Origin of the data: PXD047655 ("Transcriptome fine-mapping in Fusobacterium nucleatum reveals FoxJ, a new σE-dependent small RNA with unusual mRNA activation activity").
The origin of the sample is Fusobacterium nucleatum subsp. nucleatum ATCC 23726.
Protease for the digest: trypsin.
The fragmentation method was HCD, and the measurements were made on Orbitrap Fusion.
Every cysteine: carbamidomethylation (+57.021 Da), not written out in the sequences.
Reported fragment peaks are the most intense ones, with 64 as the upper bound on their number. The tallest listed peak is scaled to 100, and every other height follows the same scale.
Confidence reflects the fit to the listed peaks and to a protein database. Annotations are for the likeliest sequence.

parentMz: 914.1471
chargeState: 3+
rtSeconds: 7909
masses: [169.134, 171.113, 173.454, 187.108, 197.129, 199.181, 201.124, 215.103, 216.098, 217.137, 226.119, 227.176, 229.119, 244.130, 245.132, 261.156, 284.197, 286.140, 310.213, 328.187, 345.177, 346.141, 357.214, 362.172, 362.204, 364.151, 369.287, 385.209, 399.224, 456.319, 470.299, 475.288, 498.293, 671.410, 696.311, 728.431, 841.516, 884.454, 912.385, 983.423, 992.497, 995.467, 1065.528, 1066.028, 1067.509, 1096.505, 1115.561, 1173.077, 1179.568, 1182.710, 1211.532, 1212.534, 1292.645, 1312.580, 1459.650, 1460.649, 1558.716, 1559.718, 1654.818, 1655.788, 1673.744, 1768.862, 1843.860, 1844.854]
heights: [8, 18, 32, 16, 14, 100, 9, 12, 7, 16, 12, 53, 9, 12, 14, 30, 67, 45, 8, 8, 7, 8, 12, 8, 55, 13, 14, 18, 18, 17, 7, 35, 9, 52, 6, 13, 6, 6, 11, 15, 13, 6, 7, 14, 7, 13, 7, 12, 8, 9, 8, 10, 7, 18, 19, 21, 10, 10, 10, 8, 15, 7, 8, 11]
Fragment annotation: 261.156 -> y2 +NK, 362.204 -> y3 +T, 475.288 -> y4 +I, 671.410 -> y6 +PV, 1065.528 -> y18 2+, 227.176 -> b2 +LL, 284.197 -> b3 +G, 244.130 -> y2-NH3, 345.177 -> y3-NH3, 385.209 -> y7-NH3 2+, 199.181 -> a2, 169.134 -> int PV-CO, 171.113 -> int LG, 187.108 -> int DV-CO, 197.129 -> int PV, 201.124 -> int ID-CO, 215.103 -> int DV, 216.098 -> int TN, 229.119 -> int ID, 286.140 -> int GID, 310.213 -> int PVI, 328.187 -> int IDV, 346.141 -> int FTD-H2O, 362.172 -> int DVF, 364.151 -> int FTD, 399.224 -> int LGID, 1066.028 -> y18 2+ 13C
Likeliest peptide: LLGIDVFTDIASEFRYNDPVITNK 0.90
Monoisotopic mass: 2739.4119 Da
Cleavages seen: 7 of 23
Species: Fusobacterium nucleatum
Precursor neutral mass: 2739.419 Da
Residues the ladder does not order: I4-V6, F7-D18, P19-V20, N23-K24
Likely co-fragmented peptide: MLVNSVIDLIGNTPLVK (2+, m/z 913.53): 245.132 -> b2, 456.319 -> y4, 728.431 -> y7, 841.516 -> y8, 1182.710 -> y11